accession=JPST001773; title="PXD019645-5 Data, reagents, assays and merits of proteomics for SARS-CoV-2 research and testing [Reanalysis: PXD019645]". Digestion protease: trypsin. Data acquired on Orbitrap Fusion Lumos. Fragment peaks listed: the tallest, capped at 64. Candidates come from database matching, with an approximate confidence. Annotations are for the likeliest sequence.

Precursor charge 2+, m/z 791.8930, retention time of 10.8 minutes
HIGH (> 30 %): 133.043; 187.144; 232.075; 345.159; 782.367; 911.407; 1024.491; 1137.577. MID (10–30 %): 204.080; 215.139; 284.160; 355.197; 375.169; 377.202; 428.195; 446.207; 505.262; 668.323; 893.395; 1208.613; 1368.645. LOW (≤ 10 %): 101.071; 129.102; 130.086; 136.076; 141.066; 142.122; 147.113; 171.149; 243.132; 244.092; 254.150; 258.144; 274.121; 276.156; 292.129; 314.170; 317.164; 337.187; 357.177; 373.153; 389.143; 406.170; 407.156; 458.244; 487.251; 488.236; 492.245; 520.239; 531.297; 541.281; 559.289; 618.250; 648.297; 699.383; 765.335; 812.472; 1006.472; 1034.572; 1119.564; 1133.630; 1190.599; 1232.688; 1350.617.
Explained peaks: 101.071 is immonium Q, 129.102 is y1-H2O, 130.086 is y1-NH3, 133.043 is immonium C(cam), 136.076 is immonium Y, 147.113 is y1, 187.144 is a2, 204.080 is int. C[Carbamidomethyl]A-CO, 215.139 is b2, 232.075 is int. C[Carbamidomethyl]A, 243.132 is int. LE, 244.092 is int. EN, 258.144 is y2-H2O, 274.121 is int. IC[Carbamidomethyl], 276.156 is y2, 292.129 is int. YQ, 345.159 is int. IC[Carbamidomethyl]A, 357.177 is int. LEN, 375.169 is b3, 377.202 is y3, 389.143 is int. ENY-H2O, 406.170 is int. NYQ, 407.156 is int. ENY, 428.195 is b4-H2O, 446.207 is b4, 458.244 is int. IC[Carbamidomethyl]AI, 487.251 is y4-H2O, 488.236 is y4-NH3, 505.262 is y4, 520.239 is int. LENY, 531.297 is a5, 541.281 is b5-H2O, 559.289 is b5, 668.323 is y5, 765.335 is y6-NH3, 782.367 is y6, 893.395 is y7-H2O, 911.407 is y7, 1024.491 is y8, 1119.564 is y9-H2O, 1137.577 is y9, 1190.599 is y10-H2O, 1208.613 is y10, 1368.645 is y11
Proposed sequence: TIC[Carbamidomethyl]AILENYQTEK, probability 0.99
Mods: carbamidomethylation on C3